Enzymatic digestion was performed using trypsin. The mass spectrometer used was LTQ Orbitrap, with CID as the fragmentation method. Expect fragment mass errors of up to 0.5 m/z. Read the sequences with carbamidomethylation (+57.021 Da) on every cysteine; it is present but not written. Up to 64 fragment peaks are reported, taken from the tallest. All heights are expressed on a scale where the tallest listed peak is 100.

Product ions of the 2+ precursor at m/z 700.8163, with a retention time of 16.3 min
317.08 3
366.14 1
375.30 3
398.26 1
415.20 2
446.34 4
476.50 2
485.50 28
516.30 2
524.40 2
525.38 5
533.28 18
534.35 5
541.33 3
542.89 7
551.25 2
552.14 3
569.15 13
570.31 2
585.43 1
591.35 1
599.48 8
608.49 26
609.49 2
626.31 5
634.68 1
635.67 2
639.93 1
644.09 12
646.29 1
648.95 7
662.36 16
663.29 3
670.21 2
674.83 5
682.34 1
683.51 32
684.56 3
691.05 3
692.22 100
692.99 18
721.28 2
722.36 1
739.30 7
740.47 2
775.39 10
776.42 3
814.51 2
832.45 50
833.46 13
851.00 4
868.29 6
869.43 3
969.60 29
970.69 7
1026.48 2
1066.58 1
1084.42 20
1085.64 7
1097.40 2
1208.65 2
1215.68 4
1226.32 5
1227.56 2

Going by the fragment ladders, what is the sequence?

Charge 2+ and m/z 700.8163 put the neutral mass of the precursor at 1399.618 Da.

Here is the y series, read from the C-terminus and starting from water plus a proton (19.018):
y(n) 375.30: +356.28 = an unresolved gap
y(n) 446.34: +71.04 = A
y(n) 533.28: +86.94 = S
y(n) 662.36: +129.08 = E
y(n) 775.39: +113.03 = L/I
y(n) 832.45: +57.06 = G
y(n) 969.60: +137.15 = H
y(n) 1084.42: +114.82 = D
y(n) 1215.68: +131.26 = M
Last y ion to MH+: 184.95 = perhaps A + N, or G + K/Q (order unknown)

Start at 1.007 (a proton) and follow the b series from the N-terminus:
b(n) 317.08: +316.07 = perhaps C(+57.02) + R (order unknown)
b(n) 569.15: +252.07 = perhaps D + H (order unknown)
b(n) 626.31: +57.16 = G
b(n) 739.30: +112.99 = L/I
b(n) 868.29: +128.99 = E
b(n) 1026.48: +158.19 = perhaps A + S, or G + T (order unknown)
b(n) 1097.40: +70.92 = A
b(n) 1226.32: +128.92 = E
Final b -> MH+ less water: 156.29 = R

That gives <184.95>MDHGLESAAER; these steps do not settle the rest. L = Leu or Ile.

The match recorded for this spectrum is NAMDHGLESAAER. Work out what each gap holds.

Gap 184.95 -> NA (185.080)
Total: 1399.615 Da calculated, 1399.618 Da from the precursor.

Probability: 99%
Fragment matches: b3 at 317.08; y3 at 375.30; y4 at 446.34; y9(2+) at 485.50; y5 at 533.28; y5+i at 534.35; a5 at 541.33; y10(2+) at 542.89; b5-NH3 at 552.14; b5 at 569.15; b5+i at 570.31; y11(2+) at 608.49; b6 at 626.31; y12(2+) or y6-H2O at 644.09; y6 at 662.36; y6+i at 663.29; prec-H2O(2+) at 692.22; b7 at 739.30; b7+i at 740.47; y7 at 775.39; y7+i at 776.42; y8 at 832.45; y8+i at 833.46; b8 at 868.29; b8+i at 869.43; y9 at 969.60; y9+i at 970.69; b10 at 1026.48; y10 at 1084.42; b11 at 1097.40; y11 at 1215.68; b12 at 1226.32